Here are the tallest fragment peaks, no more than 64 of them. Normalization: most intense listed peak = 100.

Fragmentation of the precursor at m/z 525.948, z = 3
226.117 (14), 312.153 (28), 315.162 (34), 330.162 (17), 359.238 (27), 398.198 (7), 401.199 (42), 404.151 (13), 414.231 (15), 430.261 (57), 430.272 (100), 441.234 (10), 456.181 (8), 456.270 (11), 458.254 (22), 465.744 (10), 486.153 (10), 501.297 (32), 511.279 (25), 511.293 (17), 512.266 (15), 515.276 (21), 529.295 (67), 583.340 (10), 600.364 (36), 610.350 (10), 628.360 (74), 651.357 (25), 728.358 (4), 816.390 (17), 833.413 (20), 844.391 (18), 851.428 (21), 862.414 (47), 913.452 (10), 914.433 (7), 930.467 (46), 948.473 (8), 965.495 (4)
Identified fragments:
- b2-H2O, 226.117
- internal DTI-H2O, 312.153
- internal DTI, 330.162
- y3, 359.238
- internal VPSN, 398.198
- internal DTIA, 401.199
- a4, 430.261
- y4, 430.272
- b4-NH3, 441.234
- b4, 458.254
- y9-H2O^2+, 465.744
- a5, 501.297
- b5-H2O, 511.293
- b5-NH3, 512.266
- y10-H2O^2+, 515.276
- b5, 529.295
- a6, 600.364
- b6-H2O, 610.350
- b6, 628.360
- y8-H2O, 833.413
- y8, 851.428
- y9-H2O, 930.467
- y9, 948.473
- b10-H2O, 965.495
Leading candidate: KDTIAVPSNGYAAIR, 90%
Modified residues: none | Elemental formula: C69H114N20O22 | Calculated mass: 1574.8417 Da | Explained intensity: 74% | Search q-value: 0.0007 | Neutral mass: 1574.822 Da | Order not shown by the fragments: K1-I4, S8-Y11, A13-R15

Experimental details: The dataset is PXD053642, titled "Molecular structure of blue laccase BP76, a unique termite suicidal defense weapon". Sample from Neocapritermes taracua. Protease for the digest: trypsin. These spectra were measured on timsTOF SCP.